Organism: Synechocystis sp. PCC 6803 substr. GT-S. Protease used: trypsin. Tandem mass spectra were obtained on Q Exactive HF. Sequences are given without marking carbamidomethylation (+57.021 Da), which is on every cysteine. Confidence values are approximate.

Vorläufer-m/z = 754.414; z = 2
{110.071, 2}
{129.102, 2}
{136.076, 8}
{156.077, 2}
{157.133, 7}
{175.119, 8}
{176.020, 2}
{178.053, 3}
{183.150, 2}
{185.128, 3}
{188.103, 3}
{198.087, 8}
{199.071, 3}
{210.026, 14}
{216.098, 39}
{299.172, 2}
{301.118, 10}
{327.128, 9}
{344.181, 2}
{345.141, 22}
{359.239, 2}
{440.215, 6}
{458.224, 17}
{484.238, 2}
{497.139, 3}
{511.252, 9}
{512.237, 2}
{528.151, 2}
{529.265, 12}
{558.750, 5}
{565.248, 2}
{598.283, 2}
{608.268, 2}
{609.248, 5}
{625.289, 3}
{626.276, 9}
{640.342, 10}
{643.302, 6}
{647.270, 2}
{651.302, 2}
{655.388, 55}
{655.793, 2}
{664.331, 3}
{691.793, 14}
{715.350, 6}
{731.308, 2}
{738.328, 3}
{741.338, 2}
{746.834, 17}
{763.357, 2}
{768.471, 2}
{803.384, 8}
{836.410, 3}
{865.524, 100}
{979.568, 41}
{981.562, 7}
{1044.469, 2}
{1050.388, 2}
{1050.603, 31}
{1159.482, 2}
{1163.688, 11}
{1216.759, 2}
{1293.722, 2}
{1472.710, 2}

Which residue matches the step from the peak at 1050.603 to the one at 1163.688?
The peaks are 113.085 apart, matching leucine or isoleucine (L/I) with residue mass 113.084.

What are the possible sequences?
NTELANPIPQAALR
Confidence in the match: almost certain

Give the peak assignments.
157.133  int(LA-CO)
175.119  y1
185.128  int(LA)
188.103  a2
198.087  b2-H2O
199.071  b2-NH3
216.098  b2
299.172  int(LAN)
327.128  b3-H2O
344.181  int(TEL)
345.141  b3
359.239  y3
440.215  b4-H2O
458.224  b4
511.252  b5-H2O
512.237  b5-NH3
529.265  b5
625.289  b6-H2O
626.276  b6-NH3
643.302  b6
655.388  y6
768.471  y7
836.410  b8-NH3
865.524  y8
979.568  y9
1050.603  y10
1163.688  y11

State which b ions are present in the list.
b2, b3, b4, b5 and b6.

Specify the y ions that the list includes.
y1, y3, y6, y7, y8, y9, y10 and y11.

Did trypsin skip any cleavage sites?
Missed sites: 0.